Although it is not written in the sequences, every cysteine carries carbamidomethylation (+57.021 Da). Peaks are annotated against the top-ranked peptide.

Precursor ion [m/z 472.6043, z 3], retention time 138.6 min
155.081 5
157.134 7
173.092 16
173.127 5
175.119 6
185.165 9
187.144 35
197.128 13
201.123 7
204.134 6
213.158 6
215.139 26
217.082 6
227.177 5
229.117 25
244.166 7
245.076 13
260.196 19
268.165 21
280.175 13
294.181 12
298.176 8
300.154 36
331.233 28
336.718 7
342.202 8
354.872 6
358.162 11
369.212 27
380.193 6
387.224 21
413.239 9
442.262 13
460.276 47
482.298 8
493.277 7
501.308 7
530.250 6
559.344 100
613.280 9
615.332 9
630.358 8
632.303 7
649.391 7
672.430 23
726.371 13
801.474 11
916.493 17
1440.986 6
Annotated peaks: 260.196 is y2, 331.233 is y3, 460.276 is y4, 559.344 is y5, 280.175 is y5++, 672.430 is y6, 336.718 is y6++, 801.474 is y7, 916.493 is y8, 173.092 is b2, 387.224 is b4, 615.332 is b6, 442.262 is y4-H2O, 155.081 is b2-H2O, 268.165 is b3-H2O, 369.212 is b4-H2O, 482.298 is b5-H2O, 726.371 is b7-H2O, 185.165 is IV-CO internal, 187.144 is TL-CO internal, 197.128 is TL-H2O internal, 201.123 is ID-CO internal, 213.158 is IV internal, 215.139 is TL internal, 217.082 is DE-CO internal, 229.117 is ID internal, 245.076 is DE internal, 300.154 is VEA internal, 342.202 is EIV internal, 358.162 is IDE internal, 413.239 is IVEA internal
Plausible peptides:
* ATLTIDEIVEAIK (secure, 99%)
Mods: none
Formula: C63H110N14O22
Calculated monoisotopic mass: 1414.7919 Da
Intensity explained: 83%
Bond coverage: 9 of 12
Source protein: Large ribosomal subunit protein bL12 (rplL, P0A466)
Residues: 2-14

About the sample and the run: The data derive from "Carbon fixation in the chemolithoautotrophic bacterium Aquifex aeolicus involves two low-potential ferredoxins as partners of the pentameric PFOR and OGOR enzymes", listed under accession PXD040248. Organism: Aquifex aeolicus. Sample details: strain: VF5; material: cells; medium: SME mineral medium with thiosulfate under H2/CO2; time: late exponential phase; extract: total protein extract (5% SDS), S-Trap digestion. Digestion enzyme: trypsin. The instrument in this experiment was Q Exactive; ions were fragmented by HCD.